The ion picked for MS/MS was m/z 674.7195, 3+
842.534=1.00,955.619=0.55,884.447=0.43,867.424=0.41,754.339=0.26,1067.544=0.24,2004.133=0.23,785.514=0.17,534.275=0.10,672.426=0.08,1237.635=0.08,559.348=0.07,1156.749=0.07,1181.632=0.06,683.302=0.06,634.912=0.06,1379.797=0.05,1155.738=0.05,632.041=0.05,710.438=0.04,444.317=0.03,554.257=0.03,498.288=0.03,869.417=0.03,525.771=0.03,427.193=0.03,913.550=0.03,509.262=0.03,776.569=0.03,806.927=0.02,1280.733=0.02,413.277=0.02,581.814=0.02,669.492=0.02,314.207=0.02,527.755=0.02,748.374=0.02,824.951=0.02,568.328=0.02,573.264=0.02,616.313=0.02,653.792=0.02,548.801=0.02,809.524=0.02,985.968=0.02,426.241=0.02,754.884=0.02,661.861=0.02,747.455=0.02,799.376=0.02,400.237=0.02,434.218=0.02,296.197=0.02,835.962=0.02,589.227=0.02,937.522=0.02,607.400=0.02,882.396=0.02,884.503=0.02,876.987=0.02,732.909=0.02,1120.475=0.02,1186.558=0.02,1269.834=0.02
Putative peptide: HISTDEALK[Lactyl]LGILDVVVK (0.90)
PTMs: lactylation on K9
Molecular formula: C91H156N22O29
Mass error: -2.1 ppm
Share of listed intensity explained: 66%
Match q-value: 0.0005
Protein match: Peroxisomal bifunctional enzyme (Ehhadh, Q9DBM2)
Organism: Mus musculus
Fragment ions: internal LK[Lactyl] = 314.207 | b8++ = 434.218 | y4 = 444.317 | b9++ = 534.275 | b5 = 554.257 | y5 = 559.348 | b10-H2O++ = 581.814 | y11++ = 634.912 | y6 = 672.426 | b6 = 683.302 | b7 = 754.339 | y7 = 785.514 | y8 = 842.534 | b8 = 867.424 | y9 = 955.619 | b9 = 1067.544 | y10 = 1155.738 | y10 13C = 1156.749 | b11 = 1237.635

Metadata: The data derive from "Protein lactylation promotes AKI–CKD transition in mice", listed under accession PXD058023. The biological material was derived from Mus musculus. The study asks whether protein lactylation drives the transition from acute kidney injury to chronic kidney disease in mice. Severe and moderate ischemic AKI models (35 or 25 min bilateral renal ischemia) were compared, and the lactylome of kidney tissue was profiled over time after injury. Experimental condition: material: kidney. The sample was digested using trypsin. Data acquired on timsTOF Pro. Fragment peaks have been charge-reduced to 1+ wherever their charge could be determined.